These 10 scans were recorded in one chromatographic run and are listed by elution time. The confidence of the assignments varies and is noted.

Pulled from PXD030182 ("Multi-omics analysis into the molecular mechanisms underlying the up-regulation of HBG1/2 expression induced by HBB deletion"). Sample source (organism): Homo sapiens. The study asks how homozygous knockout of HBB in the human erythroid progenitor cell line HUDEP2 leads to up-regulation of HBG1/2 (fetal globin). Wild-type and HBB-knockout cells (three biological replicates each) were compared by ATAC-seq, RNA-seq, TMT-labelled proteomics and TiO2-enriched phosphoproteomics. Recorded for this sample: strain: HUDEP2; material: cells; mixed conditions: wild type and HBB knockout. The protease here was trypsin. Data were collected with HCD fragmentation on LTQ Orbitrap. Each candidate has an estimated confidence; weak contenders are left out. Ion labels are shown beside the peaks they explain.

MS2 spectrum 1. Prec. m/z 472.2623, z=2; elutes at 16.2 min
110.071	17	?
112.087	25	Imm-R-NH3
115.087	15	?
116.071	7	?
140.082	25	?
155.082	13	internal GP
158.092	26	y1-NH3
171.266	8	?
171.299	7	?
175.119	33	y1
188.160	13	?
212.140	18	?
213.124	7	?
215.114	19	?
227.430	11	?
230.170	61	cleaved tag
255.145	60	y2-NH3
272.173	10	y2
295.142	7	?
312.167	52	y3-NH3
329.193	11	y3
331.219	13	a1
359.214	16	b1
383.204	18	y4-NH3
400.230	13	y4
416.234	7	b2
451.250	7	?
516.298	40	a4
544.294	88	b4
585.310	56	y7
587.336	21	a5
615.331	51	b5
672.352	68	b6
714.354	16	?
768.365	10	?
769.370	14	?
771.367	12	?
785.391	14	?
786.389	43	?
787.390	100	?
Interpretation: [TMT6plex]-EGGAAGPR
Probability: 0.90
Other possibilities: none
Elemental formula: C36[13C]4H67N12[15N]O13; Backbone bonds with an ion: 6 of 7; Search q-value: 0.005; Measured neutral mass: 942.510 Da

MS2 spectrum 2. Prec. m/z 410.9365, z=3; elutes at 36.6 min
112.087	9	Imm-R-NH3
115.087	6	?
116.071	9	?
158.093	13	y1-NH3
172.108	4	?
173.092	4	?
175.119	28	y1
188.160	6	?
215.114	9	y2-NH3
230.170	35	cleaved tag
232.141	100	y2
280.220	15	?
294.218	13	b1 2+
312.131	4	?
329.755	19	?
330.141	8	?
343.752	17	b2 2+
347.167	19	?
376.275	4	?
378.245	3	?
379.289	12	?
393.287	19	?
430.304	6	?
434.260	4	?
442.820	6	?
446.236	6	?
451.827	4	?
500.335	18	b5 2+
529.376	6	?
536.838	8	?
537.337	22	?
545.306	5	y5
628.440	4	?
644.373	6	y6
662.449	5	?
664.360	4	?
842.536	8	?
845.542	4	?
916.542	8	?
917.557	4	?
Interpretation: [TMT6plex]-K[TMT6plex]VLAEGR
Probability: 0.50
Other possibilities: another sequence or form 0.50
Measured neutral mass: 1229.788 Da

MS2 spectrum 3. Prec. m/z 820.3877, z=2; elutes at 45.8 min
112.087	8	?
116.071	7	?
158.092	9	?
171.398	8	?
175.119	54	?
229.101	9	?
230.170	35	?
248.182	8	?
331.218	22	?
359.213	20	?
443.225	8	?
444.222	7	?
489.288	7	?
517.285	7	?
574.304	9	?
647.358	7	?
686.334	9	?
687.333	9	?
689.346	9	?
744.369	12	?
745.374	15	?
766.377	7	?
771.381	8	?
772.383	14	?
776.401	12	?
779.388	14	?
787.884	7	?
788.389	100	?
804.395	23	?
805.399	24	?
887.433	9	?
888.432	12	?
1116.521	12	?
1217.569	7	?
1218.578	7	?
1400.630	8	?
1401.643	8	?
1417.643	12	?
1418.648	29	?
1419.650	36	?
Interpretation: unidentified
Measured neutral mass: 1638.761 Da

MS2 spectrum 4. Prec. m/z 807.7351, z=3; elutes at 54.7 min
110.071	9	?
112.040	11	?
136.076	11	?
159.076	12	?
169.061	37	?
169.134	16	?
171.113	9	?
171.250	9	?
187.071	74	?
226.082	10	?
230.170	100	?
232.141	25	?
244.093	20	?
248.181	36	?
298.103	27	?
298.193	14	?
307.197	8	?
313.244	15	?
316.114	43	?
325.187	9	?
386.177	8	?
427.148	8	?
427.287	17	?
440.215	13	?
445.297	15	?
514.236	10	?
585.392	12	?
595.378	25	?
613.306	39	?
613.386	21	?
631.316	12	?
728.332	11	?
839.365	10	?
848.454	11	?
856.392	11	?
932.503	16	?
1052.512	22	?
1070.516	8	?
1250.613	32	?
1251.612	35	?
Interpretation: unassigned
Measured neutral mass: 2420.183 Da

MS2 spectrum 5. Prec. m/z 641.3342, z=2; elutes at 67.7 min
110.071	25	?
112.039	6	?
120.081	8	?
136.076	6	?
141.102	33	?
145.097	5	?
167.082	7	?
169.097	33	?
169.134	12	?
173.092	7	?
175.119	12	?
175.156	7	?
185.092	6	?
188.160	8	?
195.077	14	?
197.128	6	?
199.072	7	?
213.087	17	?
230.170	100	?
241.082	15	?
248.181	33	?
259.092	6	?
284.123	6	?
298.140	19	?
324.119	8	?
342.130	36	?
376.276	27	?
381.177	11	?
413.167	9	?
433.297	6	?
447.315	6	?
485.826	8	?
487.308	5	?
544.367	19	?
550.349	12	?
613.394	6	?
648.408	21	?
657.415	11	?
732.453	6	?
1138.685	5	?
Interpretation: unassigned
Measured neutral mass: 1280.654 Da

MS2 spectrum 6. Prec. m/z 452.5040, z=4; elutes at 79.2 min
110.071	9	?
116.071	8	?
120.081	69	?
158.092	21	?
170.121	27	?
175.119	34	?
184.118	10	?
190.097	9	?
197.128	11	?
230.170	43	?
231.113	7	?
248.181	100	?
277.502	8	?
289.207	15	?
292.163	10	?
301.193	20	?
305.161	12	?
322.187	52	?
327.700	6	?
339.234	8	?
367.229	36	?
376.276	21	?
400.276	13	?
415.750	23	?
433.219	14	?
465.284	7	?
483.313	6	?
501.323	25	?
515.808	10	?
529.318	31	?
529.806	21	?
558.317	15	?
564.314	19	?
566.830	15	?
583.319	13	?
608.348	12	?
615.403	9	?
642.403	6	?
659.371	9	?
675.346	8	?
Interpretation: no peptide assigned
Measured neutral mass: 1805.987 Da

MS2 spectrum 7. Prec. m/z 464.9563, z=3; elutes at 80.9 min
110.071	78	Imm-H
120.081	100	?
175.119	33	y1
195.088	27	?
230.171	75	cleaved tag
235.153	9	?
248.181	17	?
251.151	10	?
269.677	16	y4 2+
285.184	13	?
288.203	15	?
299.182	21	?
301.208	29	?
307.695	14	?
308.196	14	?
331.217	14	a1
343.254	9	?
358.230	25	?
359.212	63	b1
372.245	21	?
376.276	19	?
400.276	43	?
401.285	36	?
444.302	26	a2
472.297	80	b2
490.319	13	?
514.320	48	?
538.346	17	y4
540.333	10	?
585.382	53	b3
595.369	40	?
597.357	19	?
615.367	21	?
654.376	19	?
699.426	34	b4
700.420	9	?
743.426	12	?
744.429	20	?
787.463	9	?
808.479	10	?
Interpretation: [TMT6plex]-EILNRLLHR
Probability: 0.45
Other possibilities: another sequence or form 0.55
Measured neutral mass: 1391.847 Da

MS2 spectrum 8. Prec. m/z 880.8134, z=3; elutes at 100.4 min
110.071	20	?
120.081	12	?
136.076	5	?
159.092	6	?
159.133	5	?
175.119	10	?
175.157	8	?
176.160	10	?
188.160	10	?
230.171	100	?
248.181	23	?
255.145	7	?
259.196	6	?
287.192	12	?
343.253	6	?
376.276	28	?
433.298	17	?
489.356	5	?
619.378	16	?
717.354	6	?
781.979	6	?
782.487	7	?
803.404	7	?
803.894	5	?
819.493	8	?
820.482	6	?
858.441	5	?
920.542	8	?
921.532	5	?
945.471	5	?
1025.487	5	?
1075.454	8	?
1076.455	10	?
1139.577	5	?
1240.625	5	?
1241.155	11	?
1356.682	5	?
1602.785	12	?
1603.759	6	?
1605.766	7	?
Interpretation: unknown
Measured neutral mass: 2639.418 Da

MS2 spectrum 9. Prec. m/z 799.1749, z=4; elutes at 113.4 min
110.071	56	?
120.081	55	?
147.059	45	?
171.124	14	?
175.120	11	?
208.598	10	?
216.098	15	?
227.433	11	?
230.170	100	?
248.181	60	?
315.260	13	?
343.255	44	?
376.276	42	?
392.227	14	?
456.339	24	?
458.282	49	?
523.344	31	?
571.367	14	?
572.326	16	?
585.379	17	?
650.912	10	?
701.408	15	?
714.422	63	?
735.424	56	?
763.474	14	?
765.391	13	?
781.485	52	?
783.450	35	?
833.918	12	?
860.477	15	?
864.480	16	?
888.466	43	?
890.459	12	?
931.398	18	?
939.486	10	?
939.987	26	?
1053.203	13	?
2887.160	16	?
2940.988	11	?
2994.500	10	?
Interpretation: no peptide assigned
Measured neutral mass: 3192.670 Da

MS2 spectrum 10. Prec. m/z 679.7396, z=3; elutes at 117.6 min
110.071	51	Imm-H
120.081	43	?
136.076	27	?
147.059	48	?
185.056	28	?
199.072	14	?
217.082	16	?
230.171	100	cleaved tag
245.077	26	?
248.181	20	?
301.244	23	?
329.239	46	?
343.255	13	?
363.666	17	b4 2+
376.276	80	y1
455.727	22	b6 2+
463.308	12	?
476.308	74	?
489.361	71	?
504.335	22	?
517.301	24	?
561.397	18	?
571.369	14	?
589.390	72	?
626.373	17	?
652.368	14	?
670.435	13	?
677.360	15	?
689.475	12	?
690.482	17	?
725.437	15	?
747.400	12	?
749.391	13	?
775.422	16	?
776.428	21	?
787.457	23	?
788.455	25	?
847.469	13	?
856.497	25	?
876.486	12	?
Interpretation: [TMT6plex]-DEDHIALIIELLGK[TMT6plex]
Probability: 0.25
Other possibilities: another sequence or form 0.75
Measured neutral mass: 2036.197 Da